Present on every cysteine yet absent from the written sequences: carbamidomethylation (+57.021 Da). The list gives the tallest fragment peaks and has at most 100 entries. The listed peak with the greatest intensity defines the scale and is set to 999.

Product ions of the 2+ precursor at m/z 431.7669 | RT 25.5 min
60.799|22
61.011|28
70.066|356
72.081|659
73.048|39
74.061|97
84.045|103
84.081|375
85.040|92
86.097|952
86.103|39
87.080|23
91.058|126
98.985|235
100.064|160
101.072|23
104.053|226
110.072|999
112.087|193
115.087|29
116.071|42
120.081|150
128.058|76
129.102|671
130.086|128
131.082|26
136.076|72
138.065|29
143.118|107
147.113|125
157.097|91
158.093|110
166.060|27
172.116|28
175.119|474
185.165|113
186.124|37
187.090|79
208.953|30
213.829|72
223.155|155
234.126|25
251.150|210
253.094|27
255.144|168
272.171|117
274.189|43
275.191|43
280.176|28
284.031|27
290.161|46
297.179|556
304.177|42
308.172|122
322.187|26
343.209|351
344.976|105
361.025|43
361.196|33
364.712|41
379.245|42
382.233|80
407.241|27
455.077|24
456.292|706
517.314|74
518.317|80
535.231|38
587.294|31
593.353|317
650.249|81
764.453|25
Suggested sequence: VGLHLAPR
ID confidence: confident
Modified residues: none
Calculated mass: 861.5185 Da
Precursor error: +0.9 ppm
Cleavages seen: 7 of 7
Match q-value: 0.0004
Order not shown by the fragments: none
Matched peaks: 70.066 -> immonium P, 72.081 -> immonium V, 86.097 -> immonium L/I, 110.072 -> immonium H, 112.087 -> immonium R-NH3, 129.102 -> a2, 157.097 -> b2, 158.093 -> y1-NH3, 175.119 -> y1, 223.155 -> int(LH-CO), 251.150 -> int(LH), 255.144 -> y2-NH3, 272.171 -> y2, 297.179 -> y5 2+, 308.172 -> int(GLH), 322.187 -> int(HLA), 343.209 -> y3, 379.245 -> a4, 382.233 -> y7 2+, 407.241 -> b4, 456.292 -> y4, 593.353 -> y5

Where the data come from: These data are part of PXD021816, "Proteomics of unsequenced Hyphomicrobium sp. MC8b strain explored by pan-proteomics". The sample material stems from Hyphomicrobium sp. MC8b. Sample conditions: strain: MC8b; material: cells; medium: mineral minimal medium; time: exponential phase; genome: PRJEB40967. Protease: trypsin. The measurements were made on Q Exactive HF.